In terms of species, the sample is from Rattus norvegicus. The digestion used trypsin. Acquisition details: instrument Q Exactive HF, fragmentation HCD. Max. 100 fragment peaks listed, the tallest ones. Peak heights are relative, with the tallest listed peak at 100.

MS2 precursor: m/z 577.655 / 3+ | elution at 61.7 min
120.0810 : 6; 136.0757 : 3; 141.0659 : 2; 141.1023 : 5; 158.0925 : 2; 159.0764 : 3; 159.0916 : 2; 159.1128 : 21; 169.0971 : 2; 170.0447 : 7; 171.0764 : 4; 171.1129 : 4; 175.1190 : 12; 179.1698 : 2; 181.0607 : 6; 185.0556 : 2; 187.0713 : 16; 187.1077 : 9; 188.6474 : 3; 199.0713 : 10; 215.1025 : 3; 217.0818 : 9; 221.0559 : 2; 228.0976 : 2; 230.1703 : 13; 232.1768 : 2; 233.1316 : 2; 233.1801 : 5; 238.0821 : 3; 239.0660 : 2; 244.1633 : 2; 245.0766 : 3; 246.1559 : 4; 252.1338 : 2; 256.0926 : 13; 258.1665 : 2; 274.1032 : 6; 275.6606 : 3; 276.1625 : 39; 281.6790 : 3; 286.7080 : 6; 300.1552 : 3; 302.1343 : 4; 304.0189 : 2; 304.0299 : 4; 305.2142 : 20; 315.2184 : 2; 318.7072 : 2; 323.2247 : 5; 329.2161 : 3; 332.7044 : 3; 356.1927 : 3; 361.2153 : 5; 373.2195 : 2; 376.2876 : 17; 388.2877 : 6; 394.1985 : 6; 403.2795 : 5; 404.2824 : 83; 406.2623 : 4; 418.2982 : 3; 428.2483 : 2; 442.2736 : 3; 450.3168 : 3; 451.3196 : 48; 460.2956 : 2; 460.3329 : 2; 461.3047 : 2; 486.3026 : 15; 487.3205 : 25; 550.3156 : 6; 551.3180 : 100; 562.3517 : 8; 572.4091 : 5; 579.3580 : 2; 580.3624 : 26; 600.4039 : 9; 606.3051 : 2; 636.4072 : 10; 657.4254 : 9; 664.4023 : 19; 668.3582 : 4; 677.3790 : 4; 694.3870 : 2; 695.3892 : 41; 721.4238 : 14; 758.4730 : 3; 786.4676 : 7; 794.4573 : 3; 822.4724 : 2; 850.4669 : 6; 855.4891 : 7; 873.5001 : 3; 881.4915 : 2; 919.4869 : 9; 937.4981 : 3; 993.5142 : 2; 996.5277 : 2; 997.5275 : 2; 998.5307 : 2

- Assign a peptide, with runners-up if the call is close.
    (+304.21)-VM(+15.99)IGESVDEK(+304.21), 0.99

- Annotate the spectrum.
  159.0764: int GE-CO; 159.1128: int SV-CO; 169.0971: int SV-H2O; 171.1129: int IG; 187.0713: int GE; 187.1077: int SV; 199.0713: int ES-H2O; 215.1025: int VD; 217.0818: int ES; 245.0766: int DE; 256.0926: int GES-H2O; 274.1032: int GES; 281.6790: y2-H2O^2; 300.1552: int IGE; 302.1343: int SVD; 305.2142: tag ion; 376.2876: a1; 404.2824: b1; 451.3196: y1; 487.3205: b2-CH4SO; 551.3180: b2; 562.3517: y2-H2O; 580.3624: y2; 600.4039: b3-CH4SO; 636.4072: a3; 657.4254: b4-CH4SO; 664.4023: b3; 677.3790: y3-H2O; 695.3892: y3; 721.4238: b4; 786.4676: b5-CH4SO; 794.4573: y4; 822.4724: a5; 850.4669: b5; 873.5001: b6-CH4SO; 881.4915: y5; 919.4869: b6-H2O; 937.4981: b6; 993.5142: y6-NH3

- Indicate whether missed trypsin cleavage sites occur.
  Count: 0.

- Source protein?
  Carbamoyl-phosphate synthase [ammonia], mitochondrial (Cps1, P07756), residues 1282 to 1291.

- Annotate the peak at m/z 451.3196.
  The peak at m/z 451.3196 comes from y1, that is, the last residue (K), charge 1+.